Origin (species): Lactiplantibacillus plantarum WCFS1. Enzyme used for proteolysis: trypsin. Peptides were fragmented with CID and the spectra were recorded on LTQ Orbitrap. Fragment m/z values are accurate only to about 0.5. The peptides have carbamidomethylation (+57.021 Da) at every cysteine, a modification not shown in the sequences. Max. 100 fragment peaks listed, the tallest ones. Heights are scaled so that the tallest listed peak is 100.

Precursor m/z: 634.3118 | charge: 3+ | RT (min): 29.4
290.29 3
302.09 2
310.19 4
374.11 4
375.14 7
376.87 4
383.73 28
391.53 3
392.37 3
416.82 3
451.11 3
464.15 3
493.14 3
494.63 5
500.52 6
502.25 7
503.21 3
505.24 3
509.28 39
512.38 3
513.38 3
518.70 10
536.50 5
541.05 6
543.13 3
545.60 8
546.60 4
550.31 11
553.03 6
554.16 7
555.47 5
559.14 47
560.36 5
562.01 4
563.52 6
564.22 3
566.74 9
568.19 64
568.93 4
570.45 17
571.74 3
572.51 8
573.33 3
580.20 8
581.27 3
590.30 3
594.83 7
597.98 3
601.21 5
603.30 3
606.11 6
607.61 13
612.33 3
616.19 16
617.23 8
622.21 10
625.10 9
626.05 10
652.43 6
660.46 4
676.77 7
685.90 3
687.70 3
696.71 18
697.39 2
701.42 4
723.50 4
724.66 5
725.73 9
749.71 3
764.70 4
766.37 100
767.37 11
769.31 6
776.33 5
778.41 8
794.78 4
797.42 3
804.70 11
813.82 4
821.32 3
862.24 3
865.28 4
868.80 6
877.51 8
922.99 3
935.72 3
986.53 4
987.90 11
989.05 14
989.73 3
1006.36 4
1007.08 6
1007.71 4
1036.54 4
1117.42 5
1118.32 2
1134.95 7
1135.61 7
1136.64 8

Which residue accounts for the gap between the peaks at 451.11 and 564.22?
Here the gap is 113.11, a match for leucine or isoleucine (L/I) with its residue mass of 113.08.

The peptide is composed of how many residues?
Residues: 17.

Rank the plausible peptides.
DSM(ox)TIKAGDTVWAYAQK
Probability correct: 0.99

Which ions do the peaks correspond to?
766.37	y6
568.19	b11 2+
559.14	b11-H2O 2+
509.28	y4
383.73	y6 2+
696.71	b13 2+
767.37	y6 13C
518.70	b10 2+
725.73	y13 2+
580.20	y5
778.41	b14 2+
1135.61	b11
1036.54	b10
581.27	y5 13C
564.22	b5
451.11	b4